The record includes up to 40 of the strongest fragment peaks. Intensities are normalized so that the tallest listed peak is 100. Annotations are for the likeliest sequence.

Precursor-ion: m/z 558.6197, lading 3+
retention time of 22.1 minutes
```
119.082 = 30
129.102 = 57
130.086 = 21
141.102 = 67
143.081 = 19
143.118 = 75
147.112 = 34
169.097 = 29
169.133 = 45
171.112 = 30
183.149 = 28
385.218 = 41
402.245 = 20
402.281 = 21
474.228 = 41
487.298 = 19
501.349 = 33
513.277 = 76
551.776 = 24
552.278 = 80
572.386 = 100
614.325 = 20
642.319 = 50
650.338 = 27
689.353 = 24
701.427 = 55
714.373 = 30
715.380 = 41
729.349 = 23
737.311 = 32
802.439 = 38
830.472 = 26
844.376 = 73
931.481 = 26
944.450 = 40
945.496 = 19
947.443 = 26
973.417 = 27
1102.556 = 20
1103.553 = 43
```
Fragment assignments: 147.112: y1, 402.281: y3, 501.349: y4, 572.386: y5, 701.427: y6, 830.472: y7, 945.496: y8, 385.218: b3, 513.277: b4, 642.319: b5, 729.349: b6, 844.376: b7, 973.417: b8, 129.102: y1-18, 130.086: y1-17, 614.325: a5
Best match: RDIQESDEEAVRVK - 0.99
Modified residues: none
Theoretical neutral mass: 1672.8380 Da
Cleavages seen: 10 of 13
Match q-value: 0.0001
Source protein: Proteasome 26S subunit, non-ATPase 11 (PSMD11, A0A671YP00)
Protein positions: 33-46
Protein's organism: Sparus aurata

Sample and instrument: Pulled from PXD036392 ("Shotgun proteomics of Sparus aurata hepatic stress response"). Source organism: Sparus aurata. Experimental condition: material: liver; trial: overcrowding; time: 54 days. Digestion enzyme: trypsin. Instrument used: Q Exactive.